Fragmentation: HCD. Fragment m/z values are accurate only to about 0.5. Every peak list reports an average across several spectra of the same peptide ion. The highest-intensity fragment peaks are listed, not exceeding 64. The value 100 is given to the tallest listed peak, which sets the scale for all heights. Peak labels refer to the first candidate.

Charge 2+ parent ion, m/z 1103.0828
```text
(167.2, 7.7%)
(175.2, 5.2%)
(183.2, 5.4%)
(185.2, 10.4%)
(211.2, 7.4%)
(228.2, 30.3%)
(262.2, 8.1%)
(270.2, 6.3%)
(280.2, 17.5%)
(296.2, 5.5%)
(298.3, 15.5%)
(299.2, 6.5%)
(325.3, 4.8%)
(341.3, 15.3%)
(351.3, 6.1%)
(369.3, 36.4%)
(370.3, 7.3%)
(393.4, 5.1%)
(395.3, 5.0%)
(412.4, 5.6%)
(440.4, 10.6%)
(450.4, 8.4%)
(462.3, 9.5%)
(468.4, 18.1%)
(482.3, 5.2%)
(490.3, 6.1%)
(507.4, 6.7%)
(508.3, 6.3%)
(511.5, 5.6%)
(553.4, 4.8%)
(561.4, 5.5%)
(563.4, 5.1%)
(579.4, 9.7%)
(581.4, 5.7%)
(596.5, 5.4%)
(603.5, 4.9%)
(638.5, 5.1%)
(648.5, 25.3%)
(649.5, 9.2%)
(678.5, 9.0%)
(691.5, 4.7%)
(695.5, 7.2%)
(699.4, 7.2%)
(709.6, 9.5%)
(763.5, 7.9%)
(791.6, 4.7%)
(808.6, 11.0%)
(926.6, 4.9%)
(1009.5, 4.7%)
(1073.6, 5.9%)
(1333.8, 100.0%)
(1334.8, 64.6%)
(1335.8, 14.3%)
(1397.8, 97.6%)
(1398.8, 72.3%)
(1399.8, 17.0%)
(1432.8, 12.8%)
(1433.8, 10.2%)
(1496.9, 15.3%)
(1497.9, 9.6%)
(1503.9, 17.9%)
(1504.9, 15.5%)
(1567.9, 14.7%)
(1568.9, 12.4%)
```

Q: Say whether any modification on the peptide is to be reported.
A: Yes, this peptide has oxidation on M12.

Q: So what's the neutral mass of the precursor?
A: Using (m/z − 1.00728) × 2, the mass is 2204.151 Da.

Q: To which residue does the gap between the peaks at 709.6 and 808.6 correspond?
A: For a gap of 99.0, the match is valine (V), with residue mass 99.1.

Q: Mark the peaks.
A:
175.2 → y1
262.2 → y2
462.3 → y4
561.4 → y5
648.5 → y6
763.5 → y7
926.6 → y8
1073.6 → y9
1397.8 → y12
699.4 → y12++
1496.9 → y13
1567.9 → y14
228.2 → b2
341.3 → b3
638.5 → b6
709.6 → b7
808.6 → b8
211.2 → b2-NH3
507.4 → b5-H2O
691.5 → b7-H2O
791.6 → b8-NH3
649.5 → y6 13C
1398.8 → y12 13C
1497.9 → y13 13C
1568.9 → y14 13C

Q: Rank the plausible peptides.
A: LNLPSIAVPNLM[Oxidation]YDSVTVSR 0.99

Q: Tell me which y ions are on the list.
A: y1, y2, y4, y5, y6, y7, y8, y9, y12, y13 and y14.

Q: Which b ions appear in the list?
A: b2, b3, b6, b7 and b8.

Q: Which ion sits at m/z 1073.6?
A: That's y9 at m/z 1073.6, in other words the last 9 residues (MYDSVTVSR), charge 1+.